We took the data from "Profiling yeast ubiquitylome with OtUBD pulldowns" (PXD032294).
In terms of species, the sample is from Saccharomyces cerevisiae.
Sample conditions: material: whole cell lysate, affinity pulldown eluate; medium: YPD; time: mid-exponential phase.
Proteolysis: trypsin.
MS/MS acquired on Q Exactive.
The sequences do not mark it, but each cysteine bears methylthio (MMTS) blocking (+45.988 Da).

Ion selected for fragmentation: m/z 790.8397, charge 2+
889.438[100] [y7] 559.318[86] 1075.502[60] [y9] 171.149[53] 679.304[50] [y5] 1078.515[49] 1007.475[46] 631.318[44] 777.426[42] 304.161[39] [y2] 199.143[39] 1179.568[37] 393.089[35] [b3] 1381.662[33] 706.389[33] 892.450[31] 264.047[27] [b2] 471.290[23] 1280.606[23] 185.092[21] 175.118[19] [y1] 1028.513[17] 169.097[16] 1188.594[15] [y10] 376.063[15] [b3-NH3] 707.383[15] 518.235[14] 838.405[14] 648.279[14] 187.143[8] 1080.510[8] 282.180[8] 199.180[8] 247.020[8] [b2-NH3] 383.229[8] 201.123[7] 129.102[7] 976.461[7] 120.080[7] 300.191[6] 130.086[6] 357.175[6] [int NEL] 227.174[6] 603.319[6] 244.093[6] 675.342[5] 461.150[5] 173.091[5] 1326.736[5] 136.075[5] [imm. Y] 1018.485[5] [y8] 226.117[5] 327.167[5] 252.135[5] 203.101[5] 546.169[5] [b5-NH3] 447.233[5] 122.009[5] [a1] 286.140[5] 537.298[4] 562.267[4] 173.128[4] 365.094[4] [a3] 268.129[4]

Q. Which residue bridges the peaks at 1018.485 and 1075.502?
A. The spacing comes out at 57.017. That corresponds to glycine (G), residue mass 57.021.

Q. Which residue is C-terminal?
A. Arginine [R].

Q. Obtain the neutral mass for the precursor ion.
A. 1579.665 Da, i.e. (m/z − 1.00728) × 2.

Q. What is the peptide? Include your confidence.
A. CNELGEPIPYDER - confident, 99%

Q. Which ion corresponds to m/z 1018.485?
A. m/z: 1018.485 | Ion: y8 | Description: the last 8 residues (EPIPYDER), charge 1+

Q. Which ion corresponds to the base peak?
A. It is y7 at m/z 889.438: the last 7 residues (PIPYDER), charge 1+.

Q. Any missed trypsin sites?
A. Zero missed sites.

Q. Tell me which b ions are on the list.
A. b2 and b3.